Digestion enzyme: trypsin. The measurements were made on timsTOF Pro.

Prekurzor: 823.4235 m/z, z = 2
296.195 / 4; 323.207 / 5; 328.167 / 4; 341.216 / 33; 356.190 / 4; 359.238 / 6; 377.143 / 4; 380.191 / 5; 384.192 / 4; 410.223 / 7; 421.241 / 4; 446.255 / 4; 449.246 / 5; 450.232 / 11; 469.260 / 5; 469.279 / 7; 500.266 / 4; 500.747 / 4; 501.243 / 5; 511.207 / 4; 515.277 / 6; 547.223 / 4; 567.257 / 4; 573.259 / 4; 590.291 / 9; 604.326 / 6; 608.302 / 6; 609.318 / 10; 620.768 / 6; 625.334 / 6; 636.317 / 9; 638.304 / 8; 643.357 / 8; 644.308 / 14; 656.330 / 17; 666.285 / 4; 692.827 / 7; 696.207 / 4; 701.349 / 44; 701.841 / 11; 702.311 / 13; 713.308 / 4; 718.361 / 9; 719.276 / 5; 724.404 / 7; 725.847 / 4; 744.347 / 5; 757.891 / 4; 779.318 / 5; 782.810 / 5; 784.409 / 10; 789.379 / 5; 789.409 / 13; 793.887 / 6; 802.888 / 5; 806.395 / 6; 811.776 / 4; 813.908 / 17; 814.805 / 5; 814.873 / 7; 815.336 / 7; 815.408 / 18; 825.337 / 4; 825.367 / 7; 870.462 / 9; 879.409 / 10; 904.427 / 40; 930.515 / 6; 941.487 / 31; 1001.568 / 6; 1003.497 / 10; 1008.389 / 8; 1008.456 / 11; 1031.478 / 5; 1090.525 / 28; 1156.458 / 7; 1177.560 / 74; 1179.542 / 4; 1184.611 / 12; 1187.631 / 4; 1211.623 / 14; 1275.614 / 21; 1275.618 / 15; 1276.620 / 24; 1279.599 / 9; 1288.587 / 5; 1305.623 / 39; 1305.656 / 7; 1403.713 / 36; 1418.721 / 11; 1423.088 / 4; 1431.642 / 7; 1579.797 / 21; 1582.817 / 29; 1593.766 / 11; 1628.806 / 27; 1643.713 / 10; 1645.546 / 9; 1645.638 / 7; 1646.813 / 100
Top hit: NLLQSSVDANMNALR - confident
PTMs: none
Molecular formula: C67H116N22O24S
Explained intensity: 31%
Backbone bonds with an ion: 10 of 14
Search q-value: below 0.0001
Neutral mass: 1644.832 Da
Assigned peaks: 359.238 y3, 604.326 y5, 718.361 y6, 789.409 y7, 904.427 y8, 1003.497 y9, 1090.525 y10, 1177.560 y11, 1305.623 y12, 1418.721 y13, 341.216 b3, 469.279 b4, 701.349 y6-17, 1288.587 y12-17, 644.308 y12-18^2+, 757.891 y14-17^2+, 323.207 b3-18, 625.334 b6-18, 724.404 b7-18